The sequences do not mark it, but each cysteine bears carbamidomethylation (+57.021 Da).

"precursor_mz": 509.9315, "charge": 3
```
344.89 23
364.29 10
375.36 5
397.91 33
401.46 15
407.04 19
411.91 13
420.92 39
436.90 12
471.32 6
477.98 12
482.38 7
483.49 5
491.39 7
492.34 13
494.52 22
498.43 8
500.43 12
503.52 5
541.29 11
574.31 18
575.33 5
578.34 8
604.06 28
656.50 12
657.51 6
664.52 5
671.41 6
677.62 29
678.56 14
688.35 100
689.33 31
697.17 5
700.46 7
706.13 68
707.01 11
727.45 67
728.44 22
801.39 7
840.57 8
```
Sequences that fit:
1. KADLIDAINDHFGV, 99%
Chemical formula: C68H106N18O22 | Calculated mass: 1526.7729 Da | Backbone bonds with an ion: 9 of 13 | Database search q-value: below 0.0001 | Order not fixed by the main ion series: A2-I5, D10-H11
Identified fragments: 344.89 -> y6^2; 364.29 -> b7^2; 401.46 -> y7^2; 411.91 -> b8-H2O^2; 420.92 -> b8^2; 436.90 -> y8^2; 477.98 -> b9^2; 494.52 -> y9^2; 541.29 -> b5; 574.31 -> y5; 575.33 -> y5 13C; 604.06 -> b11^2; 656.50 -> b6; 657.51 -> b6 13C; 671.41 -> y6-NH3; 677.62 -> b12^2; 688.35 -> y6; 689.33 -> y6 13C; 700.46 -> y13^2; 706.13 -> b13^2; 727.45 -> b7; 728.44 -> b7 13C; 801.39 -> y7; 840.57 -> b8

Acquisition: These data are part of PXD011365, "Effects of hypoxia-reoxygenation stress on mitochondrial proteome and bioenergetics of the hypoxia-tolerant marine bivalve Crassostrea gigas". Source species: Magallana gigas. Sample details: material: gill mitochondria; extract: phosphoprotein-enriched mitochondrial proteins. Peptides were generated by digestion with trypsin. Fragment m/z values are accurate only to about 0.5.